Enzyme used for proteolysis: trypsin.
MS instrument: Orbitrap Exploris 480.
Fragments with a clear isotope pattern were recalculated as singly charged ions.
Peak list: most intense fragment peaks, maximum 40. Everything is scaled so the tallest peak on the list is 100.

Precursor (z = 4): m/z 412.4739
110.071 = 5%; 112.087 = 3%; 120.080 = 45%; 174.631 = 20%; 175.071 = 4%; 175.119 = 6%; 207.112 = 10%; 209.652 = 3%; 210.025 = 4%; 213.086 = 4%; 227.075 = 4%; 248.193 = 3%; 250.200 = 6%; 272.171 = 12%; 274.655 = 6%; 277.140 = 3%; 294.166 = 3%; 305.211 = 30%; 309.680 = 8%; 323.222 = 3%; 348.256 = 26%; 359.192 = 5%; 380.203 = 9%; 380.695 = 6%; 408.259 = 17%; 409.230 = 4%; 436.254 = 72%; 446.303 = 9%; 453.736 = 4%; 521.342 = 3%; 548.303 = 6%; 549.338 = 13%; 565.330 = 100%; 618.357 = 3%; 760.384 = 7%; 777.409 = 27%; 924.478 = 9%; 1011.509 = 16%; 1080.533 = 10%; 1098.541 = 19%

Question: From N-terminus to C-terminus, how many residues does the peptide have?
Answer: Residue count: 11.

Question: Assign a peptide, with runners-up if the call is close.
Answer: [TMTpro]-M[Oxidation]IASFPDHRPR
Confidence: very high
Alternative assignments: none

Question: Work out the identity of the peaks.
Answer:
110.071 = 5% [imm. H]; 112.087 = 3% [imm. R-NH3]; 120.080 = 45% [imm. F]; 174.631 = 20% [?]; 175.071 = 4% [?]; 175.119 = 6% [y1]; 207.112 = 10% [?]; 209.652 = 3% [?]; 210.025 = 4% [?]; 213.086 = 4% [int PD]; 227.075 = 4% [?]; 248.193 = 3% [?]; 250.200 = 6% [?]; 272.171 = 12% [y2]; 274.655 = 6% [y4-NH3++]; 277.140 = 3% [?]; 294.166 = 3% [int HR]; 305.211 = 30% [intact tag]; 309.680 = 8% [?]; 323.222 = 3% [?]; 348.256 = 26% [?]; 359.192 = 5% [?]; 380.203 = 9% [y6-H2O++]; 380.695 = 6% [y6-NH3++]; 408.259 = 17% [?]; 409.230 = 4% [?]; 436.254 = 72% [?]; 446.303 = 9% [?]; 453.736 = 4% [y7-H2O++]; 521.342 = 3% [?]; 548.303 = 6% [y4-NH3]; 549.338 = 13% [?]; 565.330 = 100% [b2]; 618.357 = 3% [b3-H2O]; 760.384 = 7% [y6-NH3]; 777.409 = 27% [y6]; 924.478 = 9% [y7]; 1011.509 = 16% [y8]; 1080.533 = 10% [?]; 1098.541 = 19% [?]

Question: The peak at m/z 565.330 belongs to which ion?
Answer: That's b2 at m/z 565.330, in other words the first 2 residues (MI), charge 1+.